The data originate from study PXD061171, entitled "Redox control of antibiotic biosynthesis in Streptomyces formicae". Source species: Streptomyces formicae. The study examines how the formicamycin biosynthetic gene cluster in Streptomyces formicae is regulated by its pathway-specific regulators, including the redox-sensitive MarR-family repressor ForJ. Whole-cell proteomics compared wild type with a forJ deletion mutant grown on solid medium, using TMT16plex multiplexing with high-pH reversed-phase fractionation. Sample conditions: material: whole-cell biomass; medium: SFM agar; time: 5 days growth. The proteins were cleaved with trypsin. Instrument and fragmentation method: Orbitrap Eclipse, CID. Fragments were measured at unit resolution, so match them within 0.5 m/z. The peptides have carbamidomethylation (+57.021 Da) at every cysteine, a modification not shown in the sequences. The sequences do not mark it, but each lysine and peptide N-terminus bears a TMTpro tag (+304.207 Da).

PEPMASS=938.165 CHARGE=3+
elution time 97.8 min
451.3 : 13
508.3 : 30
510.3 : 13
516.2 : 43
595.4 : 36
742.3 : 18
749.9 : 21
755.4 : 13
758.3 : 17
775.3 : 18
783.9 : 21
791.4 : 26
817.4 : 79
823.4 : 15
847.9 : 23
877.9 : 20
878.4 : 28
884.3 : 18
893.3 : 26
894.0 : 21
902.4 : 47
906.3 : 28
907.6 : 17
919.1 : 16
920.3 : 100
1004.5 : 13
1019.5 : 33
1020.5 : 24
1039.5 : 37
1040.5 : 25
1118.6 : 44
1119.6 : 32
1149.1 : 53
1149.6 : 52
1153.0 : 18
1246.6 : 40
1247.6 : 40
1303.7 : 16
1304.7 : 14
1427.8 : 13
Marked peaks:
451.3: y1
508.3: y2
510.3: b7(2+)
595.4: y3
758.3: b5-NH3
775.3: b5
823.4: y5
847.9: y13(2+)
877.9: b14-H2O(2+)
906.3: b6
1019.5: b7
1020.5: b7 isotope
1039.5: y7
1040.5: y7 isotope
1118.6: b8
1119.6: b8 isotope
1153.0: b19(2+)
1246.6: b9
1247.6: b9 isotope
1303.7: b10
1304.7: b10 isotope
Call: NGEVAMLVQGPWSVTDDLSGK picked at isotope +1
Chance of being right: 90%
Mods: only the fixed ones; Chemical formula: C111[13C]14H201N27[15N]4O39S; Matched intensity: 46%; Observed mass: 2811.473 Da (M+1 peak); Order not fixed by the main ion series: N1-A5, P11-V14, T15-D16, D17-L18